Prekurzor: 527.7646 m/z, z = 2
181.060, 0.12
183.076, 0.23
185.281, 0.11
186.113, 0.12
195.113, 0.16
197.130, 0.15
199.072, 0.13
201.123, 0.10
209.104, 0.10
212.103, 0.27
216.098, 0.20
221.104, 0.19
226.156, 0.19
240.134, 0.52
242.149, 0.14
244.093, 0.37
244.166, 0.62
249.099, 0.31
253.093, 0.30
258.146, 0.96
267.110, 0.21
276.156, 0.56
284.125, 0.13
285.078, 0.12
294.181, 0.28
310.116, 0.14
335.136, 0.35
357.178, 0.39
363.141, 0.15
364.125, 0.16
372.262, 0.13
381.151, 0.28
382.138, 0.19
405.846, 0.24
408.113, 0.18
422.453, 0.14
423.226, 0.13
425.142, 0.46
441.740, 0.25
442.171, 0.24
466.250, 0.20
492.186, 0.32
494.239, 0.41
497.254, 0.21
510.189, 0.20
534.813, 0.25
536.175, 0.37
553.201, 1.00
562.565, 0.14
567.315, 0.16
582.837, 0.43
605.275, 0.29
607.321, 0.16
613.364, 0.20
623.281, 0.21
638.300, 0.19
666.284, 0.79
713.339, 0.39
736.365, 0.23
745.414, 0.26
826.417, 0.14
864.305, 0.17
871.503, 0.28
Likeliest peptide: [Carbamyl]-EHDQLIEK
ID confidence: possible, 60%
Observed mass: 1053.515 Da
Assignments: y2-H2O = 258.146 | y2 = 276.156 | b2 = 310.116 | internal-DQL = 357.178 | internal-HDQ = 381.151 | b3 = 425.142 | y7(2+) = 441.740 | internal-HDQL = 494.239 | b4-NH3 = 536.175 | b4 = 553.201 | y5-NH3 = 613.364 | b5 = 666.284 | y6 = 745.414

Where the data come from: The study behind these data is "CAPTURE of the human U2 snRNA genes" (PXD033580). Species: Homo sapiens. The sample: strain: HEK293 stably expressing dCas9BAP and BirA; material: crosslinked chromatin; treatment: no guide (dCas9 alone); extract: streptavidin pull-down of biotinylated dCas9 (CAPTURE). The digestion used trypsin. Acquired on Q Exactive with HCD.